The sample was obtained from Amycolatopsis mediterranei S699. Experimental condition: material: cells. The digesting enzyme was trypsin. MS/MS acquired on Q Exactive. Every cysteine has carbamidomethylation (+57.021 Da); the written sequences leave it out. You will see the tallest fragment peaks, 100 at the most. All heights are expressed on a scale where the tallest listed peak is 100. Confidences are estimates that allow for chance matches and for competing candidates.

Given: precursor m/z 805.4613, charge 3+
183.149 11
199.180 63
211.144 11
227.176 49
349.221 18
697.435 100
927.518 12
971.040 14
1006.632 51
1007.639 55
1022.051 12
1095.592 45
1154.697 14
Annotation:
697.44: y7
349.22: y7^2
1006.63: y10 +PLV
227.18: b2 +LL
199.18: a2
183.15: int PL-28
211.14: int PL
1007.64: y10 iso1
Proposed sequence: LLFTSLGSFGHTFPLVPLAVAAR
Conf.: toss-up, 60%
Alternative assignments: -
Measured neutral mass: 2413.362 Da